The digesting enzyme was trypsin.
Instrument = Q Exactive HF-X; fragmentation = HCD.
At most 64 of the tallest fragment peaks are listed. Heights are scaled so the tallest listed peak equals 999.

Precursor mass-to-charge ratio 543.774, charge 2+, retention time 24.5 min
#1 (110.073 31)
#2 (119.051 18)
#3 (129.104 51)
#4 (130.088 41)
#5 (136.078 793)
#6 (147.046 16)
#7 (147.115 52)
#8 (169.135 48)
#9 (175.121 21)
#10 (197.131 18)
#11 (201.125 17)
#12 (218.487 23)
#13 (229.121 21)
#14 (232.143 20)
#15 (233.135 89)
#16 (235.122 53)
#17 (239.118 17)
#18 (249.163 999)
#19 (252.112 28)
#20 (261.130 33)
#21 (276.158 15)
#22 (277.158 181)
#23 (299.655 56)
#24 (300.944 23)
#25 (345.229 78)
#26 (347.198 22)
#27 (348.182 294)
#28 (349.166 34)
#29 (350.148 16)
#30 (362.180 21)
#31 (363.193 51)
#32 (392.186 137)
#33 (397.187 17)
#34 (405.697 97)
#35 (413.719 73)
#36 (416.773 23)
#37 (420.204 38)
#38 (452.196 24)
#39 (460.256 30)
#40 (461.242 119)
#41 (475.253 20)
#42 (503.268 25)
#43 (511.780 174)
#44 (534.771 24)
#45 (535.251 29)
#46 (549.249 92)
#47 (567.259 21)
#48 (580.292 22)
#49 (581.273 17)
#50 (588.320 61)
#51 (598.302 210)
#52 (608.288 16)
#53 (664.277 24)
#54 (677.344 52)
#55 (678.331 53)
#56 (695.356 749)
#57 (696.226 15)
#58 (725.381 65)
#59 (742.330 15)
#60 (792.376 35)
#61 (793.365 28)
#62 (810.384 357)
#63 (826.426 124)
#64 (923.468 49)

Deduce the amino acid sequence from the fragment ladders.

The precursor's neutral mass is 1085.533 Da, given m/z 543.774 and charge 2+.

From the C-terminus, the y series, with water plus one proton (19.018) as its origin:
y1 147.115: +128.097 = K
y2 276.158: +129.043 = E
y3 347.198: +71.040 = A
y4 461.242: +114.044 = N
y5 598.302: +137.060 = H
y6 695.356: +97.054 = P
y7 810.384: +115.028 = D
y8 923.468: +113.084 = L/I
The last y ion falls 163.07 short of MH+, which corresponds to Y

b-ion ladder, read starting at the N-terminus, from a single proton (1.007):
b2 277.158: +276.151 = a gap that could be L/I + Y
b3 392.186: +115.028 = D

For the matched peptide, YIDPHNAEK, the calculated mass is 1085.514 Da. Telling L from I takes more than these masses.

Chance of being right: 90%
Peaks accounted for:
110.07  imm H
129.10  y1-H2O
130.09  y1-NH3
136.08  imm Y
147.12  y1
201.13  internal ID-CO
229.12  internal ID
235.12  internal PH
249.16  a2
252.11  internal HN
276.16  y2
277.16  b2
299.66  y5^2+
347.20  y3
348.18  y6^2+
349.17  internal PHN
350.15  internal DPH
392.19  b3
397.19  b7-H2O^2+
405.70  y7^2+
420.20  internal PHNA
452.20  internal HNAE
461.24  y4
534.77  p-H2O^2+
549.25  internal PHNAE
580.29  y5-H2O
581.27  y5-NH3
598.30  y5
608.29  b5-H2O
677.34  y6-H2O
678.33  y6-NH3
695.36  y6
792.38  y7-H2O
810.38  y7
923.47  y8